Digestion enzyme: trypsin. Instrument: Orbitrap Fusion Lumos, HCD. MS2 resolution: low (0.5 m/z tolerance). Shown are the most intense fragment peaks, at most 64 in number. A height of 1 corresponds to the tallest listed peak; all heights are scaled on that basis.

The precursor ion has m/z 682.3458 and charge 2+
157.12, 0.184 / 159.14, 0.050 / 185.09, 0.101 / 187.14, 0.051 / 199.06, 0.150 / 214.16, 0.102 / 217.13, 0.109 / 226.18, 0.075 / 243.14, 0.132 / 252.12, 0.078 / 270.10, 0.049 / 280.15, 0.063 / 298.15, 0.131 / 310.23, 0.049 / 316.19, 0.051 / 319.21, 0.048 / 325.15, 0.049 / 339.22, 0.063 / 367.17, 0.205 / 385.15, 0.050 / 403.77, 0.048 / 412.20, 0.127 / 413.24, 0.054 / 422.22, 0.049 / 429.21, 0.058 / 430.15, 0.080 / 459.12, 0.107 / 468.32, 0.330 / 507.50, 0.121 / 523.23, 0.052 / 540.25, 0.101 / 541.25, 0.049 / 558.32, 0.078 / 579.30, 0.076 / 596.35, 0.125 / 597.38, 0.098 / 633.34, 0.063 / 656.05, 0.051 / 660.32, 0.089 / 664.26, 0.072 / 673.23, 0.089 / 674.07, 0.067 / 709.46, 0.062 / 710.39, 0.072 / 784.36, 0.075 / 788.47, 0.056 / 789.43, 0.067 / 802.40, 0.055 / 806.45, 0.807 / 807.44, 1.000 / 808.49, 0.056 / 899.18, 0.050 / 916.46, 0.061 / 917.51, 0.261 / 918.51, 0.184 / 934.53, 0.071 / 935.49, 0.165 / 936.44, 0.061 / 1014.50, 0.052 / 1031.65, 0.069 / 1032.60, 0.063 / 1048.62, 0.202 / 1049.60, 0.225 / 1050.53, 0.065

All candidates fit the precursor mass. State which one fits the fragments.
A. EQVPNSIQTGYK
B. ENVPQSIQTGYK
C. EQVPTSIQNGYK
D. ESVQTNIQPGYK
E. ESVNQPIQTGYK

Candidate E, ESVNQPIQTGYK. Count of matched b and y ions: 5 for A, 5 for B, 2 for C, 5 for D and 13 for E.

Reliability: 99%
Assigned peaks:
| m/z | ion |
|---|---|
| 806.45 | y7 |
| 468.32 | y4 |
| 917.51 | y8-NH3 |
| 367.17 | y3 |
| 1048.62 | y9 |
| 918.51 | y8-NH3 iso1 |
| 199.06 | b2-H2O |
| 298.15 | b3-H2O |
| 412.20 | b4-H2O |
| 596.35 | y5 |
| 217.13 | b2 |
| 540.25 | b5-H2O |
| 673.23 | prec-H2O^2+ |
| 430.15 | b4 |
| 558.32 | b5 |
| 579.30 | y5-NH3 |
| 934.53 | y8 |
| 1031.65 | y9-NH3 |
| 789.43 | y7-NH3 |
| 709.46 | y6 |
| 916.46 | y8-H2O |
| 788.47 | y7-H2O |
| 316.19 | b3 |
| 310.23 | y2 |
| 403.77 | y7^2+ |